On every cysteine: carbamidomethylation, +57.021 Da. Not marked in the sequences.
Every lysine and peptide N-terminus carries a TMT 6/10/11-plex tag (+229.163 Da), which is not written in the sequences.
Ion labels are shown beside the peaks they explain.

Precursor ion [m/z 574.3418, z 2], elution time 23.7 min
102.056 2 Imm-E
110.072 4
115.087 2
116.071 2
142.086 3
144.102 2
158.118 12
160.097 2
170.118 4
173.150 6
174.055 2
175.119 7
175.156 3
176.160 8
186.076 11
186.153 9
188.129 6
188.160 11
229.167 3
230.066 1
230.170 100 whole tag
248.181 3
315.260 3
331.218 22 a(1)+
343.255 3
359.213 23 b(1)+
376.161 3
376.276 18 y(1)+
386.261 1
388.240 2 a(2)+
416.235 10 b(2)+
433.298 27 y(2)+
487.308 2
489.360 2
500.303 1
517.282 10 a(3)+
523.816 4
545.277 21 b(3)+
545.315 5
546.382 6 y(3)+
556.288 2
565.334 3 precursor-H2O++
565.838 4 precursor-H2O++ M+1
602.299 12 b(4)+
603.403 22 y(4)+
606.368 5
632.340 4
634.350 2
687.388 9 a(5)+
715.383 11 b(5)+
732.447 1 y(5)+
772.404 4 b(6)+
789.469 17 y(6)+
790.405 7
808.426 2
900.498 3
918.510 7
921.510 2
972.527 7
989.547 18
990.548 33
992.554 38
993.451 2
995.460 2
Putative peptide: EGEGLGK 0.99
Elemental formula: C44[13C]8H88N10[15N]2O16 | Precursor mass error: +3.5 ppm | Explained intensity: 56% | Cleavages seen: 6 of 6 | Measured neutral mass: 1146.669 Da | Stretches of unproven order: none

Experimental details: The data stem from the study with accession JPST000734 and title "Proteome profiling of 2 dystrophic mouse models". Derived from Mus musculus. Digestion: trypsin. Instrument = Q Exactive; fragmentation = HCD.